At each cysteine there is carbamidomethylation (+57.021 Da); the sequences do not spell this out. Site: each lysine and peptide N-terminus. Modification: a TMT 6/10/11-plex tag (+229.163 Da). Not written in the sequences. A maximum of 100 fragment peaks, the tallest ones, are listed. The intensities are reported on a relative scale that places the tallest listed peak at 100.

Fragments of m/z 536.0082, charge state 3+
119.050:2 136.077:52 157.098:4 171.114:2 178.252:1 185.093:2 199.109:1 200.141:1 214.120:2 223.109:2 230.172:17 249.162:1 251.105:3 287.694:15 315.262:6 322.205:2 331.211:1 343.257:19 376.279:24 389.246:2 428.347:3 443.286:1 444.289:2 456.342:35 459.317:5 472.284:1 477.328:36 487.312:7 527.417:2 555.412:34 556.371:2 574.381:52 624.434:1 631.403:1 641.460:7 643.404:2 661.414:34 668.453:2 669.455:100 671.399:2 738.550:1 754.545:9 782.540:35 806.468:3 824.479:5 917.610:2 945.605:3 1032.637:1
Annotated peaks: y1 +K (376.279), y2 +T (477.328), y3 +P (574.381), y3(2+) (287.694), y4 +S (661.414), y4(2+) (331.211), y5 +Y (824.479), b1 +I (343.257), b2 +I (456.342), b3 +V (555.412), b4 +N (669.455), b5 +L (782.540), b6 +Y (945.605), b7 +S (1032.637), y2-H2O (459.317), y3-H2O (556.371), y4-H2O (643.404), y4-H2O(2+) (322.205), y5-H2O (806.468), a1 (315.262), a2 (428.347), a3 (527.417), a4 (641.460), a5 (754.545), a6 (917.610), internal SP-CO (157.098), internal PT-CO (171.114), internal SP (185.093), internal PT (199.109), internal VN (214.120), internal YS-CO (223.109), internal YS (251.105), immonium Y (136.077), intact tag (230.172)
Shortlist:
#1 IIVNLYSPTK (99%)
Mods: only the fixed ones; Molecular formula: C70[13C]8H130N14[15N]2O19; Precursor mass error: +7.5 ppm; Cleavages seen: 9 of 9; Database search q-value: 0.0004

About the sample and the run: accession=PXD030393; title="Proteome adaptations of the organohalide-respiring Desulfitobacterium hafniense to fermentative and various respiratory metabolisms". Derived from Desulfitobacterium hafniense DCB-2. Recorded for this sample: strain: DCB-2; material: cells; extract: OFF-Gel peptide fraction; fraction: 12. Enzyme: trypsin. Which instrument and fragmentation? Orbitrap Fusion Lumos and HCD.